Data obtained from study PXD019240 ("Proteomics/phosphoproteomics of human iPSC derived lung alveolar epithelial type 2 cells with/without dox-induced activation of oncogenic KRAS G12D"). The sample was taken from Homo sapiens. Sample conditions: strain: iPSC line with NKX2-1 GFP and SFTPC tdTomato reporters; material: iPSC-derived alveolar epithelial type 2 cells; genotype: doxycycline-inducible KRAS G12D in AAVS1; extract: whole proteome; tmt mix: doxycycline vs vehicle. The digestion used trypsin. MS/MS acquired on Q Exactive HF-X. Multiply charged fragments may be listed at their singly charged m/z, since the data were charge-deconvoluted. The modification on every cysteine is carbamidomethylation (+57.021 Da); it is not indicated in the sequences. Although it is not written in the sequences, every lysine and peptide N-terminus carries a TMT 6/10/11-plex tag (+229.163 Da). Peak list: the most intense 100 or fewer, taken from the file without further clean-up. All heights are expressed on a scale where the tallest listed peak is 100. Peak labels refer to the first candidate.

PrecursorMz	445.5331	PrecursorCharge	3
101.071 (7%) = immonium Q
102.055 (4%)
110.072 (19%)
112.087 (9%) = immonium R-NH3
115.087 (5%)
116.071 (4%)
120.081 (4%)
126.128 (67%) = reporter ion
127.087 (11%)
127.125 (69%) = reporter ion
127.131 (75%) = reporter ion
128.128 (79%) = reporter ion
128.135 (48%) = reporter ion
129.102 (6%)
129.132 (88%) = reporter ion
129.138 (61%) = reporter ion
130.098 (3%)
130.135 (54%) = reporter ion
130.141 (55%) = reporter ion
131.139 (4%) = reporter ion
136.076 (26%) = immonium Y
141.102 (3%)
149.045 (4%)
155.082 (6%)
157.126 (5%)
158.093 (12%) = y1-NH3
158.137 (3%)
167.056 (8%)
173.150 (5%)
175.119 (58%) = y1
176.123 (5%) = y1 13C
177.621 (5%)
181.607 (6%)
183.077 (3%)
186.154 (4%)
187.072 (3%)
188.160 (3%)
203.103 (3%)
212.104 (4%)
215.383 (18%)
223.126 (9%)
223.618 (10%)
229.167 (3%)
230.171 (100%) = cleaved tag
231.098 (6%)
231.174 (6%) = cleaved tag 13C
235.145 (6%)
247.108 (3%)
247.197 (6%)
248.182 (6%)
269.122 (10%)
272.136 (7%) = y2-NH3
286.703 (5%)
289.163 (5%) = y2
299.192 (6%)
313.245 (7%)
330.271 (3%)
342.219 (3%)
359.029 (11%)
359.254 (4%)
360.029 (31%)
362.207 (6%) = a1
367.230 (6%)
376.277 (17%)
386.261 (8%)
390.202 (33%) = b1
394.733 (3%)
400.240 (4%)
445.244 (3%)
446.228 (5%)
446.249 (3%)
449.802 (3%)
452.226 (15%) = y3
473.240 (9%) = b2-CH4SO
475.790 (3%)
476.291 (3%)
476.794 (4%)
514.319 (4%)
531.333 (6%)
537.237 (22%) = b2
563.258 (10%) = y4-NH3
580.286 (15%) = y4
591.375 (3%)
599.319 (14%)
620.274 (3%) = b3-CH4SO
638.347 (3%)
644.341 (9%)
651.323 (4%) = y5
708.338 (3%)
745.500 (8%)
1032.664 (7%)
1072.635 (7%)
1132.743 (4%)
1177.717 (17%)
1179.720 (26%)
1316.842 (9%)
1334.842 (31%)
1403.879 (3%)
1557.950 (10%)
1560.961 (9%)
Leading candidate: CM[+15.9949]M[+15.9949]AQYNR (99%)
Modifications: oxidation on M2 and oxidation on M3
Elemental formula: C50[13C]4H88N15[15N]O17S3
Monoisotopic mass: 1333.5780 Da
Precursor mass error: -0.4 ppm
Backbone bonds with an ion: 7 of 7
Species: Homo sapiens
Observed mass: 1333.577 Da